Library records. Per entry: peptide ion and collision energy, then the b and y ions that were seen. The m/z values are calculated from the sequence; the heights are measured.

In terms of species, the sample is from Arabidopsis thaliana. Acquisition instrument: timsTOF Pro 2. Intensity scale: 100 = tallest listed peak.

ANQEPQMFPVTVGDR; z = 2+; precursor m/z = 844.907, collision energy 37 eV
443.1885 <100.0> b4, 446.2358 <59.3> y4, 540.2413 <94.1> b5, 547.2834 <33.1> y5, 743.4046 <81.3> y7, 799.3403 <51.7> b7, 890.4730 <45.8> y8, 946.4088 <55.9> b8, 1021.5135 <54.2> y9, 1142.5299 <64.4> b10
1246.6249 <65.2> y11

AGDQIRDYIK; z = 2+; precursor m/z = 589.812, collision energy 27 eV
244.0928 <100.0> b3, 423.2602 <65.7> y3, 538.2872 <57.9> y4, 694.3882 <20.7> y5, 756.3635 <47.1> b7, 807.4723 <48.6> y6, 919.4268 <56.4> b8, 1032.5109 <28.6> b9

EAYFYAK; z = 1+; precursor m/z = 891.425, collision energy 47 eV
364.1503 <46.0> b3, 381.2133 <62.0> y3, 511.2187 <100.0> b4, 528.2817 <67.3> y4, 691.3450 <83.3> y5, 745.3192 <51.3> b6

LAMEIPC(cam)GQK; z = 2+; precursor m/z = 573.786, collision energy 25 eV
316.1689 <84.2> b3, 445.2115 <31.5> b4, 589.2762 <66.1> y5, 702.3604 <100.0> y6, 815.3790 <50.9> b7, 831.4029 <77.6> y7, 962.4434 <52.7> y8

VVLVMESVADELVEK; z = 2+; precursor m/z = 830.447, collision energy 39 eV
312.2282 <50.6> b3, 411.2966 <100.0> b4, 488.3079 <72.9> y4, 542.3371 <51.8> b5, 732.3774 <44.0> y6, 758.4117 <42.8> b7, 803.4146 <50.6> y7, 902.4829 <57.8> y8, 989.5150 <58.4> y9, 1043.5442 <39.8> b10
1118.5576 <30.7> y10, 1172.5868 <40.4> b11, 1249.5980 <16.3> y11, 1348.6665 <31.3> y12, 1461.7505 <14.5> y13

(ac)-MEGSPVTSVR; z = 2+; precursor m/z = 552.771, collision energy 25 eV
360.1224 <80.2> b3, 361.2194 <80.2> y3, 447.1544 <42.7> b4, 561.3355 <54.2> y5, 658.3882 <100.0> y6, 745.4203 <37.4> y7, 802.4418 <89.3> y8, 931.4843 <42.7> y9

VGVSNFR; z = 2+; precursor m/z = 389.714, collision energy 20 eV
256.1656 <31.4> b3, 436.2303 <24.5> y3, 523.2623 <54.0> y4, 622.3307 <71.5> y5, 679.3522 <100.0> y6

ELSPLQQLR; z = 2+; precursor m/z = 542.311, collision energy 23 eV
416.2616 <24.9> y3, 544.3202 <100.0> y4, 657.4042 <35.2> y5, 754.4570 <100.0> y6, 796.4199 <11.9> b7, 841.4890 <51.8> y7

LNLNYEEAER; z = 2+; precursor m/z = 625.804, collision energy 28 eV
455.2613 <88.8> b4, 504.2412 <69.4> y4, 618.3246 <31.6> b5, 633.2839 <84.7> y5, 796.3472 <100.0> y6, 910.3901 <84.7> y7, 1023.4742 <65.3> y8

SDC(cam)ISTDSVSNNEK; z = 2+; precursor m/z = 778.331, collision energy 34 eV
363.0969 <100.0> b3, 390.1983 <51.9> y3, 476.1810 <23.8> b4, 504.2412 <40.4> y4, 563.2130 <51.1> b5, 591.2733 <28.5> y5, 664.2607 <46.8> b6, 690.3417 <30.2> y6, 777.3737 <42.1> y7, 779.2876 <43.0> b7
892.4006 <36.2> y8, 965.3881 <40.8> b9, 993.4484 <43.0> y9, 1052.4200 <45.1> b10, 1080.4803 <44.7> y10, 1193.5645 <48.5> y11

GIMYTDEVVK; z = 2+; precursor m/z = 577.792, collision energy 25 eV
302.1533 <82.9> b3, 474.2922 <90.6> y4, 690.3668 <61.5> y6, 853.4302 <53.9> y7, 984.4706 <100.0> y8